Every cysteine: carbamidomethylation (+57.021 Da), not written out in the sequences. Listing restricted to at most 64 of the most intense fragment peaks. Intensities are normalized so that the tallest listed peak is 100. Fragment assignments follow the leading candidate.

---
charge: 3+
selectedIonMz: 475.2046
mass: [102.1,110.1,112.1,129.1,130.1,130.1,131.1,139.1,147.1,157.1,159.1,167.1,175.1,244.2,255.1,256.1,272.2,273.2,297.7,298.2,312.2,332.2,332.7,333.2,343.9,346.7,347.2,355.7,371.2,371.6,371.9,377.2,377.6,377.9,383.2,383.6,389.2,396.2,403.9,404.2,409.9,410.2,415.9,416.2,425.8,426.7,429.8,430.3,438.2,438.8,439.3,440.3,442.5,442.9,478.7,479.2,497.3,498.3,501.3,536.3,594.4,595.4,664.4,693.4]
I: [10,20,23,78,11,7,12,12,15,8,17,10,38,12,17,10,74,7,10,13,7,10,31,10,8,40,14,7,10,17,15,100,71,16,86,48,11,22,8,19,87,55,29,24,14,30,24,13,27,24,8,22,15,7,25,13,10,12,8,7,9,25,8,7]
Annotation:
129.1: a1
157.1: y1-18
175.1: y1
272.2: y2
312.2: b5-98(2+)
430.3: y6(2+)
438.2: y4-98
442.5: p-98(3+)
536.3: y4
Candidates:
- RKLS[+79.9663]RS[+79.9663]PS[+79.9663]PR [99%]
PTMs: phosphorylation on S4, phosphorylation on S6 and phosphorylation on S8 | Precursor mass error: -1.1 ppm | Share of listed intensity explained: 18% | Bond coverage: 4 of 9 | Neutral mass: 1422.592 Da | Order taken from the database: R1-S4, R5-S6, P7-S8

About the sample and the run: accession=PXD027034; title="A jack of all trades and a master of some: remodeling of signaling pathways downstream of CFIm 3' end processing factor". The sample was obtained from Homo sapiens. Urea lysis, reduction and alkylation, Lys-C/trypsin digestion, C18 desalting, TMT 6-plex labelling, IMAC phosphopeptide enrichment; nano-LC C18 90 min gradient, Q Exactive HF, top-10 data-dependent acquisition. Recorded for this sample: material: cultured cells (cell line). Measurements were performed with Q Exactive HF as the instrument. Fragments were measured at unit resolution, so match them within 0.5 m/z.